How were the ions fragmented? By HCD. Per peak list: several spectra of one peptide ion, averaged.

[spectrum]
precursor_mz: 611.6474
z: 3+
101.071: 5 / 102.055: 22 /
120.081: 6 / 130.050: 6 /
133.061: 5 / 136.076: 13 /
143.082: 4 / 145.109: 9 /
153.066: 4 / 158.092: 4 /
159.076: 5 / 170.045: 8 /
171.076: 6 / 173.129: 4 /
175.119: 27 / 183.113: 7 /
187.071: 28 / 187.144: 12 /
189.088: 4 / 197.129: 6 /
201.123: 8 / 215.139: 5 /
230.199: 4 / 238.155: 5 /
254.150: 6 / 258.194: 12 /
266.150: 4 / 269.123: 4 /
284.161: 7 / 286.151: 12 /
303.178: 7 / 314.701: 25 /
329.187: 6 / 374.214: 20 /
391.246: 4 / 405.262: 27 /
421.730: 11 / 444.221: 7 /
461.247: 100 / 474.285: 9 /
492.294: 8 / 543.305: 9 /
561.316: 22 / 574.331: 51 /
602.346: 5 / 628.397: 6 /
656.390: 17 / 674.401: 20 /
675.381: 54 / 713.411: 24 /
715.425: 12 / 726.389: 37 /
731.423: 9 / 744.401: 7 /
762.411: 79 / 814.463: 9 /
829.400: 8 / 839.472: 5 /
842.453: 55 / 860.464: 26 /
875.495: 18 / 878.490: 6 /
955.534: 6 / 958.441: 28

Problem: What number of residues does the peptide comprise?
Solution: It has 15 residues.

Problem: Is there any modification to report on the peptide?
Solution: Yes (an iTRAQ 4-plex tag on the N-terminus and phosphorylation on S4).

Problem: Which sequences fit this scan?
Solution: {"[iTRAQ4plex]-LFSS[Phospho]LGELSTISAQR": "90%", "[iTRAQ4plex]-LFS[Phospho]SLGELSTISAQR": "5%"}
The peaks do not settle the modification site.

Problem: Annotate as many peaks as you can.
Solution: immonium Q 101.071; immonium E 102.055; immonium F 120.081; intact tag 145.109; y1-NH3 158.092; int(SA) 159.076; int(ST-H2O) 171.076; int(LS-CO) 173.129; y1 175.119; int(LS-H2O) 183.113; int(GE) 187.071; int(TI-CO) 187.144; int(ST) 189.088; int(TI-H2O) 197.129; int(LS) 201.123; int(TI) 215.139; a1 230.199; b1 258.194; y2-NH3 286.151; y2 303.178; y6-H2O++ 329.187; y3 374.214; b2 405.262; y4-NH3 444.221; y4 461.247; b3-H2O 474.285; b3 492.294; b4-H3PO4 561.316; y5 574.331; b5-H3PO4 674.401; y6 675.381; b6-H3PO4 731.423; y7-H2O 744.401; y7 762.411; b6 829.400; b7-H3PO4 860.464; y8 875.495; b7 958.441

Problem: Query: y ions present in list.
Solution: y1, y2, y3, y4, y5, y6, y7 and y8.

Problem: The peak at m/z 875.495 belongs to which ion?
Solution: The annotation at m/z 875.495 is y8, which stands for the last 8 residues (LSTISAQR), charge 1+.

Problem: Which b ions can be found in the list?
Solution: b1, b2, b3, b6 and b7.